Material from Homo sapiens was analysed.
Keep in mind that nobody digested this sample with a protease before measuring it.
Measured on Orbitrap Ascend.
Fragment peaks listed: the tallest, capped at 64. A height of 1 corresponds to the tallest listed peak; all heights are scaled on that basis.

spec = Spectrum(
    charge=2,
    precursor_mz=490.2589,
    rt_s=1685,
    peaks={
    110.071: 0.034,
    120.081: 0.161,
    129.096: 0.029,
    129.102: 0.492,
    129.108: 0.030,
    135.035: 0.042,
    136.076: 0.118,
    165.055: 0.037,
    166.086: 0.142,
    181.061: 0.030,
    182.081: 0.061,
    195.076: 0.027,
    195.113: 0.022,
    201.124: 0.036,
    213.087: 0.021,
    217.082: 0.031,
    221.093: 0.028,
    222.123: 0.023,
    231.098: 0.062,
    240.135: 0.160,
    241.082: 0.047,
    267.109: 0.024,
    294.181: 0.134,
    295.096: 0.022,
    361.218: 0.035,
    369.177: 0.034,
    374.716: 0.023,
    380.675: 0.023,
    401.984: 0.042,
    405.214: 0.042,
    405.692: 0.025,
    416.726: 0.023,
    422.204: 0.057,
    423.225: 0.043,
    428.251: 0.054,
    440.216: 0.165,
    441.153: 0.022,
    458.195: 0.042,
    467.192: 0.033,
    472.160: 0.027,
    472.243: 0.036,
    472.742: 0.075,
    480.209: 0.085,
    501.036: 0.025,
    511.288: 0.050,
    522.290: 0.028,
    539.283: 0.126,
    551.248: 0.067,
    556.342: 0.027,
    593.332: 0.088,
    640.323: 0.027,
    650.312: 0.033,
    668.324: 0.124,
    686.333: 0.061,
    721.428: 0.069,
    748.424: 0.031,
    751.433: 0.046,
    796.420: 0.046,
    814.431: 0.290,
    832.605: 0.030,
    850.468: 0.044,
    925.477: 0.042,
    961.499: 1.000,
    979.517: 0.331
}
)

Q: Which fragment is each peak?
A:
* 166.086 = y1
* 294.181 = y2
* 423.225 = y3
* 522.290 = y4
* 593.332 = y5
* 721.428 = y6
* 361.218 = y6(2+)
* 850.468 = y7
* 686.333 = b6
* 814.431 = b7
* 405.214 = y3-H2O
* 416.726 = y7-H2O(2+)
* 241.082 = b2-H2O
* 369.177 = b3-H2O
* 440.216 = b4-H2O
* 539.283 = b5-H2O
* 668.324 = b6-H2O
* 796.420 = b7-H2O
* 231.098 = a2
* 979.517 = prec
* 428.251 = EKAV internal
* 120.081 = Imm-F

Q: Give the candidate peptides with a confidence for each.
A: EEKAVEKF [99%]

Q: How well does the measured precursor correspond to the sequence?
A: theoretical_mz=490.2584; error=+1.1 ppm.

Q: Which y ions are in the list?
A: y1, y2, y3, y4, y5, y6 and y7.